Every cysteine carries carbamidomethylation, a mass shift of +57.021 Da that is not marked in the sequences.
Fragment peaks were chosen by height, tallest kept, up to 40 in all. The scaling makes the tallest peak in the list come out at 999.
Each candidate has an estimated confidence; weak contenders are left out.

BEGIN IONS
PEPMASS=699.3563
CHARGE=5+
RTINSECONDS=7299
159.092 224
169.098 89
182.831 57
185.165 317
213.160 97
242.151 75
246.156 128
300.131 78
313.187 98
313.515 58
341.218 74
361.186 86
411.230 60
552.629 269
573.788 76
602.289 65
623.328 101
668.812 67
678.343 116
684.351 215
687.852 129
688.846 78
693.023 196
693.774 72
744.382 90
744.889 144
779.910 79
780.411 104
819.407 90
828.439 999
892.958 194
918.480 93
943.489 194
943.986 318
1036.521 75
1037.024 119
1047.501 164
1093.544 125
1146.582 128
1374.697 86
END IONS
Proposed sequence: VIGALAYGTGYGALNWTEPALEVVEVCRPCVK (confidence 0.90)
PTMs: only the fixed ones; Elemental formula: C157H246N40O46S2; Error: -3.7 ppm; Matched intensity: 78%; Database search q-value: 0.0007; Residues whose order the peaks leave open: V1-I2, G3-A4, L5-L14, C27-K32
Peak annotations: 159.092 is immonium W, 169.098 is internal-PA, 185.165 is a2, 213.160 is b2, 242.151 is internal-IGA, 313.187 is internal-GALA, 341.218 is b4, 552.629 is y14+++, 573.788 is y9++, 623.328 is y10++, 687.852 is y11++, 744.382 is y12++, 744.889 is y12++ isotope, 779.910 is y13++, 780.411 is y13++ isotope, 819.407 is y6, 828.439 is y14++, 892.958 is y15++, 918.480 is y7, 943.489 is y16++, 943.986 is y16++ isotope, 1036.521 is y17++, 1037.024 is y17++ isotope, 1047.501 is y8, 1093.544 is y18++, 1146.582 is y9, 1374.697 is y11

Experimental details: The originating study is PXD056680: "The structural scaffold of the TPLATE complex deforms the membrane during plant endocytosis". The analysed material came from Arabidopsis thaliana. Peptides were produced with trypsin as the protease.